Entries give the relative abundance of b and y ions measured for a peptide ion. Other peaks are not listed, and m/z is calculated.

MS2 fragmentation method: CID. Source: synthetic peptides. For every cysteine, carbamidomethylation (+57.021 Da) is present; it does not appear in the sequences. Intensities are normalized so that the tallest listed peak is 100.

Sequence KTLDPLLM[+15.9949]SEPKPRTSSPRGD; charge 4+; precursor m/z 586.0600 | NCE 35
MZ 738.379, ab 100, id y20+++
MZ 628.660, ab 97, id y17+++
MZ 704.697, ab 35, id y19+++
MZ 599.320, ab 28, id y11++
MZ 667.002, ab 21, id y18+++
MZ 781.482, ab 16, id b7
MZ 707.358, ab 14, id y13++
MZ 717.725, ab 12, id b19+++
MZ 780.875, ab 12, id y14++
MZ 458.261, ab 9, id b4
MZ 837.417, ab 9, id y15++
MZ 942.486, ab 9, id y17++
MZ 558.614, ab 8, id y15+++
MZ 668.398, ab 8, id b6
MZ 399.883, ab 7, id y11+++
MZ 486.746, ab 7, id y9++
MZ 541.636, ab 5, id b14+++
MZ 999.999, ab 5, id y18++
MZ 520.919, ab 4, id y14+++
MZ 464.762, ab 2, id b8++
MZ 471.908, ab 2, id y13+++
MZ 555.314, ab 2, id b5
MZ 575.319, ab 2, id b15+++
MZ 663.842, ab 2, id y12++
MZ 719.332, ab 2, id y7
MZ 391.245, ab 1, id b7++
MZ 442.897, ab 1, id y12+++
MZ 531.252, ab 1, id y5
MZ 572.800, ab 1, id b10++
MZ 811.950, ab 1, id b14++
MZ 893.959, ab 1, id y16++
MZ 928.517, ab 1, id b8

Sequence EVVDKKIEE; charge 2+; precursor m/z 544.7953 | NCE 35
MZ 430.740, ab 100, id y7++
MZ 480.274, ab 76, id y8++
MZ 646.377, ab 69, id y5
MZ 761.404, ab 60, id y6
MZ 518.282, ab 46, id y4
MZ 860.472, ab 46, id y7
MZ 471.269, ab 40, id b8++
MZ 229.118, ab 19, id b2
MZ 443.214, ab 19, id b4
MZ 381.206, ab 14, id y6++
MZ 699.404, ab 14, id b6
MZ 277.103, ab 13, id y2
MZ 390.187, ab 8, id y3
MZ 328.187, ab 6, id b3
MZ 406.747, ab 6, id b7++
MZ 323.692, ab 5, id y5++
MZ 941.530, ab 5, id b8
MZ 286.158, ab 4, id b5++
MZ 571.309, ab 4, id b5
MZ 812.488, ab 4, id b7

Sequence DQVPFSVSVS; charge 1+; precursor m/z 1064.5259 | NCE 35
MZ 959.483, ab 100, id b9
MZ 722.372, ab 64, id y7
MZ 773.383, ab 57, id b7
MZ 860.415, ab 17, id b8
MZ 821.440, ab 8, id y8
MZ 674.314, ab 5, id b6
MZ 587.282, ab 4, id b5
MZ 949.499, ab 1, id y9

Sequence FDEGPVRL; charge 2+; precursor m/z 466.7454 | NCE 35
MZ 670.388, ab 100, id y6
MZ 263.103, ab 77, id b2
MZ 541.346, ab 76, id y5
MZ 392.145, ab 51, id b3
MZ 484.324, ab 49, id y4
MZ 449.167, ab 48, id b4
MZ 288.203, ab 34, id y2
MZ 401.198, ab 31, id b7++
MZ 785.415, ab 14, id y7
MZ 801.389, ab 12, id b7
MZ 393.211, ab 9, id y7++
MZ 645.288, ab 9, id b6
MZ 387.271, ab 8, id y3
MZ 335.698, ab 4, id y6++
MZ 242.666, ab 1, id y4++

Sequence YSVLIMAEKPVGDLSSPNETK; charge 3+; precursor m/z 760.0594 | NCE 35
MZ 851.919, ab 100, id y16++
MZ 908.461, ab 54, id y17++
MZ 786.399, ab 40, id y15++
MZ 965.004, ab 30, id y18++
MZ 622.312, ab 28, id y12++
MZ 675.331, ab 21, id y6
MZ 686.359, ab 21, id y13++
MZ 588.299, ab 17, id y5
MZ 702.366, ab 17, id b13++
MZ 1014.538, ab 16, id y19++
MZ 576.339, ab 13, id b5
MZ 750.881, ab 13, id y14++
MZ 802.424, ab 11, id b15++
MZ 707.380, ab 10, id b6
MZ 463.255, ab 9, id b4
MZ 1035.554, ab 9, id b9
MZ 907.459, ab 7, id b8
MZ 1016.009, ab 6, id b19++
MZ 1047.495, ab 6, id y10
MZ 875.447, ab 5, id y8
MZ 778.417, ab 4, id b7
MZ 845.940, ab 4, id b16++
MZ 1243.616, ab 4, id y12
MZ 350.171, ab 3, id b3
MZ 1231.676, ab 3, id b11
MZ 1403.724, ab 3, id b13
MZ 524.251, ab 2, id y10++
MZ 566.807, ab 2, id b10++
MZ 573.786, ab 2, id y11++
MZ 616.341, ab 2, id b11++
MZ 990.474, ab 2, id y9
MZ 1058.054, ab 2, id y20++
MZ 251.103, ab 1, id b2
MZ 438.227, ab 1, id y8++

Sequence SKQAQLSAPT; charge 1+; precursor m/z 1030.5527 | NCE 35
MZ 814.442, ab 100, id b8
MZ 656.373, ab 11, id b6
MZ 743.405, ab 9, id b7
MZ 815.426, ab 5, id y8
MZ 911.495, ab 5, id b9
MZ 543.289, ab 3, id b5
MZ 616.330, ab 2, id y6
MZ 943.521, ab 1, id y9

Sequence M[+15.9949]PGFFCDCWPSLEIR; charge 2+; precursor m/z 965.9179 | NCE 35
MZ 714.414, ab 100, id y6
MZ 1335.582, ab 27, id y10
MZ 1482.650, ab 25, id y11
MZ 1060.524, ab 22, id y8
MZ 1217.421, ab 18, id b9
MZ 900.494, ab 13, id y7
MZ 1175.551, ab 12, id y9
MZ 417.246, ab 10, id y3
MZ 892.400, ab 10, id y14++
MZ 1629.719, ab 8, id y12
MZ 843.874, ab 7, id y13++
MZ 871.311, ab 7, id b7
MZ 617.362, ab 6, id y5
MZ 288.203, ab 5, id y2
MZ 449.185, ab 4, id b4
MZ 530.330, ab 4, id y4
MZ 596.254, ab 4, id b5
MZ 1514.590, ab 4, id b12
MZ 1643.633, ab 4, id b13
MZ 1686.740, ab 4, id y13
MZ 1756.717, ab 4, id b14
MZ 741.829, ab 3, id y11++
MZ 756.284, ab 3, id b6
MZ 815.363, ab 3, id y12++
MZ 1031.342, ab 3, id b8
MZ 668.295, ab 2, id y10++
MZ 1783.793, ab 2, id y14
MZ 1401.506, ab 1, id b11

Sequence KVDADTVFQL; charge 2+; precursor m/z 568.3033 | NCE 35
MZ 729.378, ab 100, id b7
MZ 502.756, ab 72, id b9++
MZ 876.446, ab 51, id b8
MZ 438.727, ab 33, id b8++
MZ 407.229, ab 31, id y3
MZ 1004.505, ab 25, id b9
MZ 529.262, ab 14, id b5
MZ 260.160, ab 13, id y2
MZ 630.309, ab 8, id b6
MZ 414.235, ab 7, id b4
MZ 607.345, ab 7, id y5
MZ 506.297, ab 6, id y4
MZ 722.372, ab 4, id y6
MZ 793.409, ab 3, id y7
MZ 908.436, ab 3, id y8
MZ 343.198, ab 2, id b3
MZ 365.193, ab 2, id b7++